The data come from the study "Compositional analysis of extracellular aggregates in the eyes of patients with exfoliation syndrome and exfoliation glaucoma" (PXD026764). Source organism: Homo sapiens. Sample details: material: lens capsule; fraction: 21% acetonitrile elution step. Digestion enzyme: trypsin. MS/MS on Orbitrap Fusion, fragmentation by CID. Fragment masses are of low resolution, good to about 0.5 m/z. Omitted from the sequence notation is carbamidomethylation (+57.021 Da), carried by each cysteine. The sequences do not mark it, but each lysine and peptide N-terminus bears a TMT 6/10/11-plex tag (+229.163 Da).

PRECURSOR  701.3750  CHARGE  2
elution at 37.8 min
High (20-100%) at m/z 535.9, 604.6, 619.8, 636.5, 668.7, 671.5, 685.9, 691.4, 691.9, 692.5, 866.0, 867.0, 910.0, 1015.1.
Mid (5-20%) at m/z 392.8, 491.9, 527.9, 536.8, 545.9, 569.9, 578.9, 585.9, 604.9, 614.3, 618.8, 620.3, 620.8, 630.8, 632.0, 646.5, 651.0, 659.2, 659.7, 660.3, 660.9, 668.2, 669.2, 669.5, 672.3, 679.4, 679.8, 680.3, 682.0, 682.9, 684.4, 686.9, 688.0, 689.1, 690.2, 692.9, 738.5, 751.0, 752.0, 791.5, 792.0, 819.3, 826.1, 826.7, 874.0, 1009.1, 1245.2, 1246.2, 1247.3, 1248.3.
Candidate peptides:
1. YVSATN(deam)CK | high
PTMs: deamidation on N6
Elemental formula: C55[13C]8H102N12[15N]2O19S
Calculated mass: 1400.7375 Da
Intensity explained: 36%
Bonds covered: 6 of 7
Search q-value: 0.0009
Protein match: Lysyl oxidase homolog 1 (LOXL1, Q08397)
Location: 563-570
Observed mass: 1400.735 Da
Residues the ladder does not order: C7-K8
Explained peaks: 392.8: b1, 491.9: b2, 535.9: y2, 536.8: y2 isotope, 578.9: b3, 632.0: b4-H2O, 651.0: y3, 691.9: precursor-H2O 2+, 751.0: b5, 752.0: y4, 866.0: b6, 867.0: b6 isotope, 910.0: y6, 1009.1: y7 or b7-NH3